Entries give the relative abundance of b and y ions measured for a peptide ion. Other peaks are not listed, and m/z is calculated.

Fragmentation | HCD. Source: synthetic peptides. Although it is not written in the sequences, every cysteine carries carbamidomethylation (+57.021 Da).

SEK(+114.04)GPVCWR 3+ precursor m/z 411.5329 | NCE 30
175.119  190 "y1"
217.082  130 "b2"
258.624  20 "b4 2+"
261.118  50 "y3 2+"
307.151  30 "b5 2+"
359.179  110 "y5 2+"
361.198  240 "y2"
387.689  10 "y6 2+"
459.220  60 "b3"
508.758  40 "y7 2+"
516.241  140 "b4"
521.229  999 "y3"
613.294  20 "b5"
620.297  270 "y4"
712.362  20 "b6"
717.350  190 "y5"
774.372  310 "y6"

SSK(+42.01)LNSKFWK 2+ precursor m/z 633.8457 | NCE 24
147.113  380 "y1"
175.071  70 "b2"
333.192  340 "y2"
345.177  480 "b3"
458.261  150 "b4"
480.261  250 "y3"
546.814  999 "y8 2+"
560.793  80 "b9 2+"
572.304  70 "b5"
590.330  350 "y9 2+"
608.355  70 "y4"
659.336  80 "b6"
695.388  180 "y5"
787.431  70 "b7"
809.430  679 "y6"
922.515  689 "y7"
934.499  350 "b8"
1092.620  150 "y8"
1120.579  380 "b9"

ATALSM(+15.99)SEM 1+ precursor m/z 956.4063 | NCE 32
150.058  143 "y1"
173.092  380 "b2"
244.129  999 "b3"
279.101  238 "y2"
357.213  619 "b4"
366.133  571 "y3"
444.245  619 "b5"
513.168  666 "y4"
591.281  285 "b6"
600.200  619 "y5"
678.313  143 "b7"
713.284  190 "y6"
807.355  143 "b8"

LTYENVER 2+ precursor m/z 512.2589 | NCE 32
175.119  110 "y1"
215.139  160 "b2"
304.162  50 "y2"
403.230  50 "y3"
405.193  40 "y6 2+"
517.273  340 "y4"
646.315  440 "y5"
809.379  999 "y6"
910.427  440 "y7"

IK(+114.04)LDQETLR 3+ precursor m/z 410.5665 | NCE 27
175.119  300 "y1"
195.129  40 "y3 2+"
288.203  350 "y2"
292.674  100 "b4 2+"
356.229  240 "b2"
389.251  999 "y3"
469.313  100 "b3"
518.293  559 "y4"
584.340  230 "b4"
646.352  70 "y5"
712.399  130 "b5"
761.379  80 "y6"
874.463  50 "y7"

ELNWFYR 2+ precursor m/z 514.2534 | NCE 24
175.119  160 "y1"
243.134  150 "b2"
336.169  40 "y4 2+"
338.182  559 "y2"
357.177  80 "b3"
393.190  120 "y5 2+"
485.251  999 "y3"
543.256  10 "b4"
671.330  539 "y4"
785.373  709 "y5"
898.457  20 "y6"

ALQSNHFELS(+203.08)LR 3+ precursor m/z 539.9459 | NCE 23
185.128  280 "b2"
313.187  60 "b3"
400.219  10 "b4"
552.788  30 "y7 2+"
578.314  10 "y3"
609.809  30 "y8 2+"
651.321  20 "b6"
653.325  320 "y9 2+"
691.398  30 "y4"
717.355  999 "y10 2+"
773.897  30 "y11 2+"
820.441  20 "y5"

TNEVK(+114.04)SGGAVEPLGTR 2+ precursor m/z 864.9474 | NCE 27
216.098  110 "b2"
333.188  70 "y3"
345.140  320 "b3"
444.209  180 "b4"
543.325  440 "y5"
643.347  170 "y12 2+"
672.367  240 "y6"
686.347  220 "b5"
692.881  130 "y13 2+"
757.402  100 "y14 2+"
771.436  110 "y7"
773.379  90 "b6"
830.400  40 "b7"
842.473  90 "y8"
899.495  130 "y9"
956.516  480 "y10"
958.459  50 "b9"
1043.548  999 "y11"
1057.527  50 "b10"
1186.570  150 "b11"
1285.686  529 "y12"
1384.754  80 "y13"

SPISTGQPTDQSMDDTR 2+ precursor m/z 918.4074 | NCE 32
175.119  80 "y1"
185.092  250 "b2"
276.167  589 "y2"
298.176  220 "b3"
385.208  40 "b4"
391.194  140 "y3"
486.256  30 "b5"
506.221  60 "y4"
543.277  50 "b6"
583.243  30 "y10 2+"
671.336  80 "b7"
724.293  60 "y6"
852.352  170 "y7"
967.379  30 "y8"
1068.426  40 "y9"
1165.479  999 "y10"
1293.538  40 "y11"
1350.559  270 "y12"
1451.607  140 "y13"
1538.639  220 "y14"

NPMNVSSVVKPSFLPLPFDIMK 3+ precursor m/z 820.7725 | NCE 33
147.113  150 "y1"
212.103  250 "b2"
278.153  160 "y2"
343.143  340 "b3"
391.237  100 "y3"
457.186  240 "b4"
506.264  100 "y4"
556.255  120 "b5"
750.385  919 "y6"
766.931  80 "y13 2+"
863.470  110 "y7"
909.515  50 "y16 2+"
928.456  70 "b9"
953.031  60 "y17 2+"
960.522  999 "y8"
1056.551  50 "b10"
1059.587  80 "y19 2+"
1073.606  150 "y9"
1125.107  50 "y20 2+"
1220.675  90 "y10"
1307.707  80 "y11"
1404.760  519 "y12"

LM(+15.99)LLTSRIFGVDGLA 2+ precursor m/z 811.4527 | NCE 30
203.139  210 "y2"
261.127  999 "b2"
374.211  869 "b3"
487.295  90 "b4"
574.828  200 "b10 2+"
624.363  170 "b11 2+"
710.387  320 "b13 2+"
831.476  220 "b7"
944.560  260 "b8"
1034.563  200 "y10"
1091.628  400 "b9"
1135.611  599 "y11"
1148.650  230 "b10"
1247.718  400 "b11"
1248.695  559 "y12"
1361.779  679 "y13"
1419.766  440 "b13"

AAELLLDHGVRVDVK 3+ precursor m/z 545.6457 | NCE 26
143.081  410 "b2"
147.113  90 "y1"
246.181  759 "y2"
272.124  380 "b3"
385.208  190 "b4"
386.737  10 "y7 2+"
455.267  230 "y8 2+"
498.292  160 "b5"
512.780  190 "y9 2+"
569.322  619 "y10 2+"
611.376  10 "b6"
625.864  899 "y11 2+"
637.864  10 "b12 2+"
682.406  749 "y12 2+"
695.378  999 "b13 2+"
744.912  60 "b14 2+"
746.928  919 "y13 2+"
772.468  40 "y7"
782.446  230 "y14 2+"
863.462  20 "b8"
909.526  70 "y8"
1024.553  40 "y9"

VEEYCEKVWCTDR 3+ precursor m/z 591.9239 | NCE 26
175.119  40 "y1"
229.118  320 "b2"
358.161  60 "b3"
369.155  30 "y5 2+"
391.194  30 "y3"
482.737  30 "y7 2+"
547.258  40 "y8 2+"
551.224  90 "y4"
627.274  190 "y9 2+"
708.805  340 "y10 2+"
737.304  160 "y5"
773.327  999 "y11 2+"
836.372  70 "y6"
837.848  549 "y12 2+"
938.392  20 "b7"
964.467  30 "y7"
1037.461  20 "b8"
1093.510  20 "y8"

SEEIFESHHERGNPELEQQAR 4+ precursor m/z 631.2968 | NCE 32
175.119  70 "y1"
217.082  509 "b2"
246.156  30 "y2"
346.124  180 "b3"
374.215  60 "y3"
459.209  20 "b4"
485.751  80 "y8 2+"
502.273  170 "y4"
521.926  10 "y13 3+"
567.612  60 "y14 3+"
593.596  20 "b15 3+"
596.623  110 "y15 3+"
631.316  999 "y5"
639.637  100 "y16 3+"
649.334  50 "y11 2+"
688.660  519 "y17 3+"
713.855  140 "y12 2+"
726.354  320 "y18 3+"
744.400  210 "y6"
769.368  569 "y19 3+"
776.842  40 "b13 2+"
782.385  340 "y13 2+"
812.383  40 "y20 3+"
850.914  130 "y14 2+"
873.442  40 "y7"
889.890  90 "b15 2+"
894.430  230 "y15 2+"
946.432  30 "b16 2+"
958.952  160 "y16 2+"
970.495  90 "y8"
1010.953  10 "b17 2+"
1032.486  170 "y17 2+"
1141.560  10 "y10"